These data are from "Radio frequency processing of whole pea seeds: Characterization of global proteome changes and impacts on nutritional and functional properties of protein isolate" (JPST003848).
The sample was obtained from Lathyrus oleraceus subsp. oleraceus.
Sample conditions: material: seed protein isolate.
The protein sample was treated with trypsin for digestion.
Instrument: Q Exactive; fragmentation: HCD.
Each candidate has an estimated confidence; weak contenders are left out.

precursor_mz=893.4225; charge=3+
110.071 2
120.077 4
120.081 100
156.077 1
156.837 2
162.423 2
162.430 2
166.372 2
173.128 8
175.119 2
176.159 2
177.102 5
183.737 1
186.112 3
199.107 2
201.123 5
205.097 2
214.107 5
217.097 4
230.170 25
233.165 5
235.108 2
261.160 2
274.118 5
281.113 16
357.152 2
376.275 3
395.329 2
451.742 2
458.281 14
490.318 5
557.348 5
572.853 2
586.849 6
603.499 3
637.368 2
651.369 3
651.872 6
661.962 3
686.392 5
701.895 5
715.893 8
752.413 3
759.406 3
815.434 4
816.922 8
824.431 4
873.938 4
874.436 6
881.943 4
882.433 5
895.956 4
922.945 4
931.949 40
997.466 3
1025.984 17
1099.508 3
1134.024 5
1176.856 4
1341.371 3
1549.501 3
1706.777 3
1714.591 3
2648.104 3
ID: (tmt)-K(succ)VEEK(tmt)EESDDDMGFSLFD
Confidence: very likely, 90%
Mods: a TMT 6/10/11-plex tag on the N-terminus, succinylation on K1 and a TMT 6/10/11-plex tag on K5; Precursor mass error: +3.7 ppm; Share of listed intensity explained: 73%; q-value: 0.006; Neutral mass: 2677.246 Da
Assigned peaks: 281.11 = y2+ | 458.28 = b1+ | 557.35 = b2+ | 686.39 = b3+ | 815.43 = b4+ | 586.85 = b5++ | 651.37 = b6++ | 715.89 = b7++ | 759.41 = b8++ | 816.92 = b9++ | 874.44 = b10++ | 931.95 = b11++ | 997.47 = b12++ | 1025.98 = b13++ | 1099.51 = b14++ | 922.95 = b11-H2O++ | 1134.02 = b15-H2O++ | 173.13 = SL-CO internal | 177.10 = GF-CO internal | 201.12 = SL internal | 205.10 = GF internal | 217.10 = FS-H2O internal | 233.17 = LF-CO internal | 235.11 = FS internal | 261.16 = LF internal | 120.08 = imm. F | 230.17 = intact tag